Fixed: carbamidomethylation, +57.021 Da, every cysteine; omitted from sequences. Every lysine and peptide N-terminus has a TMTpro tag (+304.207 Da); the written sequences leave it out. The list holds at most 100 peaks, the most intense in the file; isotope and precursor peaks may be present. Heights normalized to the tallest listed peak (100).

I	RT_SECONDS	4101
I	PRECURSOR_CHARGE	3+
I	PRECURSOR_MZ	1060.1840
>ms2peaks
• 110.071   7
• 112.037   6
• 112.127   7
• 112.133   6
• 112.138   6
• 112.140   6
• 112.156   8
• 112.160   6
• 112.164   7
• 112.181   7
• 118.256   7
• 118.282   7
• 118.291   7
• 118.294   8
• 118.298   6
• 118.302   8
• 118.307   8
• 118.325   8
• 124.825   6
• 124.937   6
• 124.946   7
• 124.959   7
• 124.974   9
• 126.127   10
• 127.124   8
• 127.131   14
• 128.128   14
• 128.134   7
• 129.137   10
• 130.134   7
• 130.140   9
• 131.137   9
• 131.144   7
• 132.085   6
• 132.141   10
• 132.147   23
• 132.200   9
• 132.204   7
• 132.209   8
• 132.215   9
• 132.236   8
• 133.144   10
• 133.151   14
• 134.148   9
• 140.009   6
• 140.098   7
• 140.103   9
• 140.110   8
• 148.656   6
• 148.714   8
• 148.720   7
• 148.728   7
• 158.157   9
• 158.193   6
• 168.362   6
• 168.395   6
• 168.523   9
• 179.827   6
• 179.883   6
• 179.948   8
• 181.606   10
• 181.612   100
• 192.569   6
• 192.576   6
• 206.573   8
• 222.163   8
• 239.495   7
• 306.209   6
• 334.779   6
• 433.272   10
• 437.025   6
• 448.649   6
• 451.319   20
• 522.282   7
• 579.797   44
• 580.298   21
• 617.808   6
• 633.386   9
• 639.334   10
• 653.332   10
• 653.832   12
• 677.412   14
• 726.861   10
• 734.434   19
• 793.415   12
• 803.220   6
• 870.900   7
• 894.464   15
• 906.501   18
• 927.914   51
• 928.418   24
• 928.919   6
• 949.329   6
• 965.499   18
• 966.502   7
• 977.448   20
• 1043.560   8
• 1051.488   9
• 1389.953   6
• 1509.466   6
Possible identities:
* QVTCLHDFFGDDDVFIACGPEK: 0.99
Mods: only the fixed ones
Precursor mass error: -3.0 ppm
Protein: Neuronal migration protein doublecortin (DCX, O43602)
Position in protein: 235-256
Assignments:
927.91 → b13(2+)
579.80 → b7(2+)
928.42 → b13(2+) isotope
132.15 → reporter
580.30 → b7(2+) isotope
977.45 → b14(2+)
451.32 → y1
734.43 → y4
906.50 → b5
965.50 → y6
894.46 → y5
133.15 → reporter
128.13 → reporter
127.13 → reporter
677.41 → y3
653.83 → b8(2+) isotope
793.42 → b4
726.86 → b9(2+)
129.14 → reporter
433.27 → b1
126.13 → reporter
133.14 → reporter
653.33 → b8(2+)
132.14 → reporter
130.14 → reporter
134.15 → reporter
131.14 → reporter
633.39 → b3
127.12 → reporter
1043.56 → b6
110.07 → immonium H
966.50 → y6 isotope
131.14 → reporter
130.13 → reporter
522.28 → b6(2+)
128.13 → reporter
928.92 → b13(2+) 2nd isotope

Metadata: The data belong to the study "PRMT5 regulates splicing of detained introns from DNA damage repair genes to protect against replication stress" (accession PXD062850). Origin (species): Homo sapiens. Experimental condition: material: Merkel cell carcinoma cells. Peptides were produced with trypsin as the protease. Acquisition details: instrument Orbitrap Eclipse, fragmentation HCD.